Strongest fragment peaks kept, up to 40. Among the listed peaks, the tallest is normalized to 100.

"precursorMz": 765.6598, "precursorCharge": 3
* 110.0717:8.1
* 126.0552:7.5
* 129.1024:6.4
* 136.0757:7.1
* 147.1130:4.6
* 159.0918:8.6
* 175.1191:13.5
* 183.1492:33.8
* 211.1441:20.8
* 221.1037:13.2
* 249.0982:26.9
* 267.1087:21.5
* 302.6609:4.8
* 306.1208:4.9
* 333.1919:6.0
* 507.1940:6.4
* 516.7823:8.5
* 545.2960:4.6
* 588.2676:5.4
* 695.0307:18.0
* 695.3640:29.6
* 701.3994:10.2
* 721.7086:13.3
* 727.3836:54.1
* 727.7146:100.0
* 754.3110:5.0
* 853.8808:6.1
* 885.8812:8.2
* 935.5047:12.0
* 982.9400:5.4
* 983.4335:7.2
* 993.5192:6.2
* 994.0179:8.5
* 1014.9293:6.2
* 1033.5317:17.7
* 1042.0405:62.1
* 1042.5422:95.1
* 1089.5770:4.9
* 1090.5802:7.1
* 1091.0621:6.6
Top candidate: EHGNSPGYYDGRYW(+31.99)TM(+15.99)WK
ID confidence: very low, 35%
Other possibilities: other - medium, 65%
Ion assignments: 147.11 y1 | 333.19 y2 | 588.27 y8^2 | 885.88 y13^2 | 1014.93 y16^2 | 267.11 b2 | 129.10 y1-H2O | 853.88 y13-CH4SO^2 | 249.10 b2-H2O | 306.12 b3-H2O | 507.19 b5-H2O | 110.07 imm(H) | 136.08 imm(Y) | 159.09 imm(W)

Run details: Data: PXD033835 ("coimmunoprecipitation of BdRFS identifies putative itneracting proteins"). Organism: Brachypodium distachyon. Experimental condition: material: leaf; health: healthy; extract: co-immunoprecipitation eluate, in-gel trypsin digest. Digest: trypsin. The spectra come from Q Exactive HF, and fragmentation was by HCD.